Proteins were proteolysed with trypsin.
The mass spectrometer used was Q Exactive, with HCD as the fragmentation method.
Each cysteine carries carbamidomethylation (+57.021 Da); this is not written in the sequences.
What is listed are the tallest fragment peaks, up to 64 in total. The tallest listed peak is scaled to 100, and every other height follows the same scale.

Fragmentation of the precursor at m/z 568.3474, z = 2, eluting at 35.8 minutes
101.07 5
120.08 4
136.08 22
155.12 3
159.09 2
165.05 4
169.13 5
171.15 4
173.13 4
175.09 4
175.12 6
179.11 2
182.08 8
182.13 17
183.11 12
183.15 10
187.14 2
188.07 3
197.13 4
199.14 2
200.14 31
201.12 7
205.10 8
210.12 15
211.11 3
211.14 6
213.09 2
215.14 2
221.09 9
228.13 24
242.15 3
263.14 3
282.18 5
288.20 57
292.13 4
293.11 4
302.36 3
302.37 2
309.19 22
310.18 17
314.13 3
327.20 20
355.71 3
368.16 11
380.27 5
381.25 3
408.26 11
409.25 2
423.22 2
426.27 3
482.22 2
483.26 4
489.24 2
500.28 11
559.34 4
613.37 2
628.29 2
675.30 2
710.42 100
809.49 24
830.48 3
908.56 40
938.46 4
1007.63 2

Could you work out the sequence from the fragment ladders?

The precursor sits at m/z 568.3474 with charge 2+, so the neutral mass is 1134.680 Da.

y ladder from the C-terminus, baseline water + proton = 19.018:
y1 175.12: +156.10 = R
y2 288.20: +113.08 = L/I
y4 500.28: +212.08 = tentatively D + P, order unknown
y5 613.37: +113.09 = L/I
y6 710.42: +97.05 = P
y7 809.49: +99.07 = V
y8 908.56: +99.07 = V
y9 1007.63: +99.07 = V
From the final y ion to the whole peptide (MH+): 128.06 = Q

b ions, from the N-terminus, starting at a proton (1.007):
b2 228.13: +227.12 = tentatively A + R, or L/I + N, or Q + V, order unknown
b3 327.20: +99.07 = V
b4 426.27: +99.07 = V

Sequence with mass gaps: QVVVPL<gap 212.08>LR. Each L may be isoleucine.

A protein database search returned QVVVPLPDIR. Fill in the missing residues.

- PD: calculated 212.080, observed 212.08
Total: 1134.676 Da calculated, 1134.680 Da from the precursor.

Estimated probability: 0.99
Annotated peaks:
a1	101.07
VP-CO internal	169.13
VV-CO internal	171.15
y1	175.12
PL-CO internal	183.15
VP internal	197.13
VV internal	199.14
a2	200.14
b2-H2O	210.12
b2-NH3	211.11
PL internal	211.14
PD internal	213.09
b2	228.13
y2	288.20
b3-H2O	309.19
b3-NH3	310.18
b3	327.20
y6^2	355.71
b4-H2O	408.26
b4-NH3	409.25
PLPD internal	423.22
b4	426.27
y4-NH3	483.26
y4	500.28
p-H2O^2	559.34
y5	613.37
y6	710.42
y7	809.49
b8-H2O	830.48
y8	908.56
y9	1007.63